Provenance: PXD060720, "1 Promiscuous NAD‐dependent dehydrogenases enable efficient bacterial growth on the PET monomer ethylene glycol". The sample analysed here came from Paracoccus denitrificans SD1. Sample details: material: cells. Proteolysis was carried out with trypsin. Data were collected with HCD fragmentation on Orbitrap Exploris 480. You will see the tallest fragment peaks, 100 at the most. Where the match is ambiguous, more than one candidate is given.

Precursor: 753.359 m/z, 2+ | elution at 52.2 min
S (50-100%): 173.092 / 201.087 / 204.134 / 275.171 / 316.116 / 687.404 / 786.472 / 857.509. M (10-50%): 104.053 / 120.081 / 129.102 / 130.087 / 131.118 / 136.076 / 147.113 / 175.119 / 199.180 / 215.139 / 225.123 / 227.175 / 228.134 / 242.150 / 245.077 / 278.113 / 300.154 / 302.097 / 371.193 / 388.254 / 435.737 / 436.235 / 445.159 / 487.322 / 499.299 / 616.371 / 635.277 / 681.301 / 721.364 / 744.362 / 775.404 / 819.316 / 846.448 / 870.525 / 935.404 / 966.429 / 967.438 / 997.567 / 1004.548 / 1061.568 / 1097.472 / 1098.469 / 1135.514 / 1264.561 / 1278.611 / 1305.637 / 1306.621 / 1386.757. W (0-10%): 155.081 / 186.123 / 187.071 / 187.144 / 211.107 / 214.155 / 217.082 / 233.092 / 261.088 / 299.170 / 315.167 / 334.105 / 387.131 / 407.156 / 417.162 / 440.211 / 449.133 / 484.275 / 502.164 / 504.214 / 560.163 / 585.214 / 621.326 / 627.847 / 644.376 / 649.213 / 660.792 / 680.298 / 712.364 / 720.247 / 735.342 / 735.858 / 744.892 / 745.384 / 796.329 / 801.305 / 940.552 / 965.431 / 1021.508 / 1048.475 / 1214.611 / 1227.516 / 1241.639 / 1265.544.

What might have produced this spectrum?
* AEDEGM[+15.9949]AVAEVIAGK - 0.99

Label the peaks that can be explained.
| m/z | ion |
|---|---|
| 275.171 | y3 |
| 687.404 | y7 |
| 857.509 | y9 |
| 204.134 | y2 |
| 201.087 | b2 |
| 786.472 | y8 |
| 316.116 | b3 |
| 173.092 | a2 |
| 1061.568 | y11 |
| 245.077 | internal-ED |
| 388.254 | y4 |
| 129.102 | y1-H2O |
| 242.150 | internal-AVA |
| 997.567 | y11-CH4SO |
| 147.113 | y1 |
| 487.322 | y5 |
| 721.364 | precursor-CH4SO(2+) |
| 302.097 | internal-DEG |
| 616.371 | y6 |
| 1305.637 | y13 |
| 1004.548 | y10 |
| 744.362 | precursor-H2O(2+) |
| 445.159 | b4 |
| 371.193 | internal-AVAE |
| 300.154 | internal-VAE |
| 104.053 | imm(M) |
| 130.087 | y1-NH3 |
| 819.316 | b8 |
| 720.247 | b7 |
| 449.133 | internal-DEGM[+15.9949] |
| 187.071 | internal-EG |
| 186.123 | y2-H2O |
| 940.552 | y10-CH4SO |
| 217.082 | internal-ED-CO |
| 585.214 | b6-CH4SO |
| 417.162 | a4 |
| 1241.639 | y13-CH4SO |
| 334.105 | internal-EGM[+15.9949] |
| 801.305 | b8-H2O |
| 649.213 | b6 |

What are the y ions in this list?
y1, y2, y3, y4, y5, y6, y7, y8, y9, y10, y11 and y13.

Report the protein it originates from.
Dihydrolipoyl dehydrogenase (Pden_0551, A1AZG9), residues 322 to 336.